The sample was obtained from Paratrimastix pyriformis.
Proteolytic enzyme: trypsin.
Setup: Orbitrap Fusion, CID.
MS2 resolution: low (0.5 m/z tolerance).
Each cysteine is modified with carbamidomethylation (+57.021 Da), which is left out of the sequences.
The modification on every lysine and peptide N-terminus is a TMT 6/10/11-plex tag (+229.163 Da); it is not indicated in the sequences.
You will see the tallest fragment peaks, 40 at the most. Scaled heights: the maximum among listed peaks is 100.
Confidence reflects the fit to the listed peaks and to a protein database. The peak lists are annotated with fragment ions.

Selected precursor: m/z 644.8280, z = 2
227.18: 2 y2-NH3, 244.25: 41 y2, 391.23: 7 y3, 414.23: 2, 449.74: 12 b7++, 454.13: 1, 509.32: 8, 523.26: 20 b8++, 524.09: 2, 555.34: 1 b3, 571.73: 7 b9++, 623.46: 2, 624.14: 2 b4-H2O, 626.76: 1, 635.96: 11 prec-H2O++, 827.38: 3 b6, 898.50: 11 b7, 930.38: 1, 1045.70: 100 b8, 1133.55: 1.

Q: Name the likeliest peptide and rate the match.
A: SHTSGQAFPQ (secure)

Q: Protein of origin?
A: Elongation factor 2 (PAPYR_8680, A0ABQ8UCI6), residues 846 to 855.